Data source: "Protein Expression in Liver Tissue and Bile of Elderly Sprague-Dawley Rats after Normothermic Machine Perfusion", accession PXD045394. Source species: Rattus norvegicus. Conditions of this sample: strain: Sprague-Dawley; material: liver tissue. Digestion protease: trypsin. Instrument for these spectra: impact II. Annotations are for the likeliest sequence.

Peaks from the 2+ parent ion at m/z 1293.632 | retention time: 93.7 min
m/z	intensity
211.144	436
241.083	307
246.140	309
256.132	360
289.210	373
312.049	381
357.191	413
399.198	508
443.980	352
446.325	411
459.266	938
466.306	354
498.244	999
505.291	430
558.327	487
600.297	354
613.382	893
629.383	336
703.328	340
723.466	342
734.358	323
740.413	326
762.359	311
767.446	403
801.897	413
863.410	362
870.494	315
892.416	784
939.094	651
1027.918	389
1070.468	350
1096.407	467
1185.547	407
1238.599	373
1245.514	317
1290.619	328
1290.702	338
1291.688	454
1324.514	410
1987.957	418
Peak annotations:
459.266 y4
558.327 y5 +V
629.383 y6 +A
1290.702 y12
1987.957 y17
211.144 b2 +LP
762.359 b7
740.413 y7-NH3
Candidates:
* LPEGTTYEEYLGAEYLQAVGNIR [high]
PTMs: none; Formula: C116H176N28O39; Explained intensity: 21%; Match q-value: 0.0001